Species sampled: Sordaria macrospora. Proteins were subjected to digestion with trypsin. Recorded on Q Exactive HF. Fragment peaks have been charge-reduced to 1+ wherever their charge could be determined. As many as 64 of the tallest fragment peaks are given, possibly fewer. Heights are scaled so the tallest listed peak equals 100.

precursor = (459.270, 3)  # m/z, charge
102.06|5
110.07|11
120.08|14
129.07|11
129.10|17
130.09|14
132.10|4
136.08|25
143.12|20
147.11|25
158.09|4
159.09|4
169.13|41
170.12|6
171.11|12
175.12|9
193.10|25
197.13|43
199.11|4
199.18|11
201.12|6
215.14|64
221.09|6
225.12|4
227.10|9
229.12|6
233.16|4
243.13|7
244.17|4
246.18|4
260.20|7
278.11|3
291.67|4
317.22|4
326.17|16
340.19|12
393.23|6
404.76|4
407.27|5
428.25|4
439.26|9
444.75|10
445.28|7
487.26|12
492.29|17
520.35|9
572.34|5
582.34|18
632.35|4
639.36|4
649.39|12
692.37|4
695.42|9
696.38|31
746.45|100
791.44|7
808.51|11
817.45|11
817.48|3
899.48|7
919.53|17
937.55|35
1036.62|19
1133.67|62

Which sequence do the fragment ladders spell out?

Converting the precursor at m/z 459.270 (3+) to neutral mass gives 1374.788 Da.

y ladder from the C-terminus, baseline water + proton = 19.018:
y1 147.11: +128.09 = K
y2 246.18: +99.07 = V
y3 317.22: +71.04 = A
y4 445.28: +128.06 = Q
y5 582.34: +137.06 = H
y6 695.42: +113.08 = L/I
y7 808.51: +113.09 = L/I
y8 937.55: +129.04 = E
y9 1036.62: +99.07 = V
y10 1133.67: +97.05 = P
From the end of the y ladder to the whole peptide (MH+): 242.13 = a gap, perhaps E + L/I, or K + N

b ladder, read from the N-terminal end, beginning with a proton (1.007):
b2 243.13: +242.12 = a gap, perhaps E + L/I, or K + N
b3 340.19: +97.06 = P
b4 439.26: +99.07 = V

Putting the steps together: <242.12>PVELLHQAVK. This is not a full sequence. L is written for L/I.

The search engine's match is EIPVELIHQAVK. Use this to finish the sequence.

The gap of 242.12 is EI, calculated 242.127.
The whole peptide comes to 1374.787 Da, against 1374.788 measured.

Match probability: 99%
Peaks accounted for: {"147.11": "y1", "246.18": "y2", "317.22": "y3", "445.28": "y4", "582.34": "y5", "291.67": "y5^2", "695.42": "y6", "808.51": "y7", "404.76": "y7^2", "937.55": "y8", "1036.62": "y9", "1133.67": "y10", "243.13": "b2", "340.19": "b3", "439.26": "b4", "129.10": "y1-H2O", "130.09": "y1-NH3", "428.25": "y4-NH3", "919.53": "y8-H2O", "225.12": "b2-H2O", "102.06": "a1", "215.14": "a2", "326.17": "internal PVE", "492.29": "internal LIHQ", "110.07": "H immonium"}